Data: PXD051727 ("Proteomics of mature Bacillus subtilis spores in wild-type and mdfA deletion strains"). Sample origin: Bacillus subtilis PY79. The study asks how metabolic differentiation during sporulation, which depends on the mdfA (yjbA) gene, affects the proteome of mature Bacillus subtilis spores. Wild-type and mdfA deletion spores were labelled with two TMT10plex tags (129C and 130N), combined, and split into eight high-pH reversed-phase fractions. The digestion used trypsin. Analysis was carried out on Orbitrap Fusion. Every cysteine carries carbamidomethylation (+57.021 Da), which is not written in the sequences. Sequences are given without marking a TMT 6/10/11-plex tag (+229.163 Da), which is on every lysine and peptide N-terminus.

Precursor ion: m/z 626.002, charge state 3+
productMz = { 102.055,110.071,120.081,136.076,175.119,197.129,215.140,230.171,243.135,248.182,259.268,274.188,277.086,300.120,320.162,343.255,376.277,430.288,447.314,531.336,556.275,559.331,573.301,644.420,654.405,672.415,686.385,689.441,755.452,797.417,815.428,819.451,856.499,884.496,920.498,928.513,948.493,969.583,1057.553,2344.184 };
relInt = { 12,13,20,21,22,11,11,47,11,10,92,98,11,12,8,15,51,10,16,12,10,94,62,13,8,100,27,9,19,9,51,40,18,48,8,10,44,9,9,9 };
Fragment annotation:
m/z 175.119: y1
m/z 274.188: y2
m/z 573.301: y5
m/z 686.385: y6
m/z 815.428: y7
m/z 928.513: y8
m/z 1057.553: y9
m/z 343.255: b1
m/z 430.288: b2
m/z 559.331: b3
m/z 672.415: b4
m/z 819.451: b5
m/z 948.493: b6
m/z 556.275: y5-NH3
m/z 797.417: y7-H2O
m/z 654.405: b4-H2O
m/z 755.452: b5-CH4SO
m/z 884.496: b6-CH4SO
m/z 531.336: a3
m/z 644.420: a4
m/z 920.498: a6
m/z 215.140: int(EI-CO)
m/z 243.135: int(EI)
m/z 277.086: int(M[Oxidation]E)
m/z 300.120: int(PSD)
m/z 102.055: immonium E
m/z 230.171: intact tag
Candidate: ISEIM[Oxidation]EIELPSDVR
Assignment confidence: 0.99
Lower-ranked matches: -
Calculated mass: 1874.9862 Da; Matched intensity: 74%; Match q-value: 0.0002; Taxon: Bacillus subtilis; Residues whose order the peaks leave open: P10-D12